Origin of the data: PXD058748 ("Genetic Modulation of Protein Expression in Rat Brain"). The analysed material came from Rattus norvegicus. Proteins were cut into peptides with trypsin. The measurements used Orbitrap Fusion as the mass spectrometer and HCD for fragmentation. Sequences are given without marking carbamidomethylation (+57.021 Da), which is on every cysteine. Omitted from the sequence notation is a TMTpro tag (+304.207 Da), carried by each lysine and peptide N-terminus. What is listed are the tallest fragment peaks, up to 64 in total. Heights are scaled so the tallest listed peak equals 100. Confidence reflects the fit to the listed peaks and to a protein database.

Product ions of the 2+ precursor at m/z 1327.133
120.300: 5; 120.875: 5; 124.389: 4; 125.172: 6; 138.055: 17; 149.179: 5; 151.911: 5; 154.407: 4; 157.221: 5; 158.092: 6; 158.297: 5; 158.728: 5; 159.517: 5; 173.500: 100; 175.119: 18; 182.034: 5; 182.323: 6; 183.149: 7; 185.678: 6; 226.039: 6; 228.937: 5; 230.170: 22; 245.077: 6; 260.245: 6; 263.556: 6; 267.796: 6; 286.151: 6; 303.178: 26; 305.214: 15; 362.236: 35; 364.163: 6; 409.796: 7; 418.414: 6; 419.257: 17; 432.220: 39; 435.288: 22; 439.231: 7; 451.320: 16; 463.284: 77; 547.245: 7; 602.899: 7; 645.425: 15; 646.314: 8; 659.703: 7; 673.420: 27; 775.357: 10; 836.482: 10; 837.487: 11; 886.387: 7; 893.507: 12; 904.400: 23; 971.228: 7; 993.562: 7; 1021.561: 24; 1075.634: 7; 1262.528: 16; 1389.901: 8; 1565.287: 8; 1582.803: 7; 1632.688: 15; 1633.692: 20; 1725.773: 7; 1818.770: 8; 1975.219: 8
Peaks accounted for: y1 175.119 | y2 303.178 | y3 432.220 | y4 547.245 | y5 646.314 | y6 775.357 | y7 904.400 | y10 1262.528 | y13 1632.688 | b1 362.236 | b2 463.284 | b4 673.420 | b5 836.482 | b6 893.507 | b7 1021.561 | y1-NH3 158.092 | y2-NH3 286.151 | y7-H2O 886.387 | a2 435.288 | a4 645.425 | a7 993.562 | internal DE 245.077 | cleaved tag 305.214 | b5 isotope 837.487 | y13 isotope 1633.692
Proposed sequence: GTPLYGQPSWWGDEEVDEQR
Probability correct: 0.99
Other possibilities: nothing close
Mods: only the fixed ones
Chemical formula: C112[13C]7H170N28[15N]2O39
Explained intensity: 55%
Bonds covered: 14 of 19
Observed mass: 2652.251 Da
Residues whose order the peaks leave open: P3-L4, P8-W10, W11-D13